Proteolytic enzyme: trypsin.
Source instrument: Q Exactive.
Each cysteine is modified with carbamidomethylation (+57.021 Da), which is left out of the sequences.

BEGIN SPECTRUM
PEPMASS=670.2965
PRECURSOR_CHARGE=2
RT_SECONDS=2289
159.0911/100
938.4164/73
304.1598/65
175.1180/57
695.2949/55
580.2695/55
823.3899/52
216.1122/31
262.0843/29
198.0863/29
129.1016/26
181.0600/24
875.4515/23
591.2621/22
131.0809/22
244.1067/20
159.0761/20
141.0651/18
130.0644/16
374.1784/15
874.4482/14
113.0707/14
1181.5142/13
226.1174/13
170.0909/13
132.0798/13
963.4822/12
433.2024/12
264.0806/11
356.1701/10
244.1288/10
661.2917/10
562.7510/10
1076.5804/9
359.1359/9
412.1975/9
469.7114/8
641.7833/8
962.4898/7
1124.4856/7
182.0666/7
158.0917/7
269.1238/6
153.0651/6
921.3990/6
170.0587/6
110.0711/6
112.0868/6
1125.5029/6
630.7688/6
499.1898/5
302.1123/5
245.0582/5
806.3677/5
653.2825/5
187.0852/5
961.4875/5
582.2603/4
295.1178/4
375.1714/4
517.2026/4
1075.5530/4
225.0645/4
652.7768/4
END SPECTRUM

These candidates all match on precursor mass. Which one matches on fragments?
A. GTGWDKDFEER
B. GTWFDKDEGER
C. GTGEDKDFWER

A: GTGWDKDFEER.

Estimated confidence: very strong, 99%
What each peak is: 112.0868 (imm. R-17), 131.0809 (a2), 141.0651 (b2-18), 158.0917 (y1-17), 159.0761 (b2), 159.0911 (imm. W), 175.1180 (y1), 198.0863 (b3-18), 216.1122 (GW-28 internal), 244.1067 (GW internal), 244.1288 (DK internal), 302.1123 (WD internal), 304.1598 (y2), 359.1359 (GWD internal), 412.1975 (y6^2), 433.2024 (y3), 469.7114 (y7^2), 499.1898 (b5-18), 517.2026 (b5), 562.7510 (y8^2), 580.2695 (y4), 582.2603 (y9-18^2), 591.2621 (y9^2), 641.7833 (y10^2), 661.2917 (p-18^2), 695.2949 (y5), 806.3677 (y6-17), 823.3899 (y6), 938.4164 (y7), 1124.4856 (y8), 1181.5142 (y9)